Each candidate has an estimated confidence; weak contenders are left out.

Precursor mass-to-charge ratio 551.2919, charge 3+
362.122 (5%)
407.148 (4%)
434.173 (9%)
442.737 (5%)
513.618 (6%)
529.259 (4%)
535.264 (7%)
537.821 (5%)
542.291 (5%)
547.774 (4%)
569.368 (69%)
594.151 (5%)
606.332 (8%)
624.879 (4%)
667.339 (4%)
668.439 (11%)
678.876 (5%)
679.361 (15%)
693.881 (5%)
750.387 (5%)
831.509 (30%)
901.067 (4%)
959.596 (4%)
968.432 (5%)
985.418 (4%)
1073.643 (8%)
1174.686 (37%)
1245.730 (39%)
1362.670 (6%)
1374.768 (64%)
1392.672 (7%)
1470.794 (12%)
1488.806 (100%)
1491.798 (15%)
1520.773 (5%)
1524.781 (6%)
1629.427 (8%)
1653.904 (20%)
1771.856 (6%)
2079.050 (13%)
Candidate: YNEATGGKYVPRAIL (prob. 0.99)
Mods: none | Monoisotopic mass: 1650.8730 Da | Share of listed intensity explained: 70% | Backbone bonds with an ion: 10 of 14 | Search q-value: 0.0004 | Protein match: Tubulin beta chain (TUBB, P07437) | Neutral mass: 1650.854 Da
Interpreted peaks: 569.368 y5; 668.439 y6; 831.509 y7; 959.596 y8; 1073.643 y10; 1174.686 y11; 1245.730 y12; 1374.768 y13; 1488.806 y14; 407.148 b3; 1520.773 b14; 678.876 y13-H2O^2; 679.361 y13-NH3^2; 1470.794 y14-H2O

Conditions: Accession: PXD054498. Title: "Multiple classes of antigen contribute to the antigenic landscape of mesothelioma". The sample originates from Homo sapiens. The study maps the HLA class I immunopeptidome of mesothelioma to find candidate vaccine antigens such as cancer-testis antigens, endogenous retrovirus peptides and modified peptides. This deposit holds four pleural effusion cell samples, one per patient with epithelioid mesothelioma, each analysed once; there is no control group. Sample conditions: material: pleural effusion cells; clinical group: epithelioid malignant pleural mesothelioma; extract: HLA class I peptides (W6/32 immunoprecipitation). Prep note: protease digestion skipped. Instrument used: Bruker Daltonics timsTOF series.